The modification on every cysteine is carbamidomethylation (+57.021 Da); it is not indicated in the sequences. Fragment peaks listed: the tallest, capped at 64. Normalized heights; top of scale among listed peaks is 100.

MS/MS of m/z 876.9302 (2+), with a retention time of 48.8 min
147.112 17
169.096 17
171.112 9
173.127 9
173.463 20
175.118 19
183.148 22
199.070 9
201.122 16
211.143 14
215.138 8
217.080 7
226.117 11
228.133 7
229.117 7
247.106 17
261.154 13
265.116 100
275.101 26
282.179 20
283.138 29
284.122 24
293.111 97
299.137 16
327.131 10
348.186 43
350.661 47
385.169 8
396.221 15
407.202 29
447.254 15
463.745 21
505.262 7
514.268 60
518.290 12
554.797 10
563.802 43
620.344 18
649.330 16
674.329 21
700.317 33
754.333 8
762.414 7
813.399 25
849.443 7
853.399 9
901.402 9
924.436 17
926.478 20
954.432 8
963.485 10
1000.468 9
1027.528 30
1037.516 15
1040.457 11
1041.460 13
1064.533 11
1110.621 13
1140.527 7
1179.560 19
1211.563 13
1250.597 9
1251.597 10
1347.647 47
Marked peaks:
265.12  a2+
293.11  b2+
1347.65  y13+
348.19  y3+
275.10  b2-H2O+
284.12  int(PAD)
674.33  y13++
282.18  int(LPA)
1179.56  y11+
147.11  y1+
649.33  y6+
447.25  y4+
261.15  y2+
518.29  y5+
1064.53  y10+
963.49  y9+
1251.60  y12+ 13C
1250.60  y12+
385.17  int(PADT)
762.41  y7+
849.44  y8+
Plausible peptides:
* EYLPADTNSLMAVSNK - near certain
Mods: none; Chemical formula: C75H121N19O27S; Precursor mass error: +3.3 ppm; Cleavages seen: 14 of 15; Precursor neutral mass: 1751.846 Da

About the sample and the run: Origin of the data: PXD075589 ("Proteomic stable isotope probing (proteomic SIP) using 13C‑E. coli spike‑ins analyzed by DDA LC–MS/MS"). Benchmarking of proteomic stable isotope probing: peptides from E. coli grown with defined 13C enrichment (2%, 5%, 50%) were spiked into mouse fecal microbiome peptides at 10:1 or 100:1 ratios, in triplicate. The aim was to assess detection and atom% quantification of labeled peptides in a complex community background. Cleavage enzyme: trypsin. Spectra were recorded on Orbitrap Fusion using HCD fragmentation.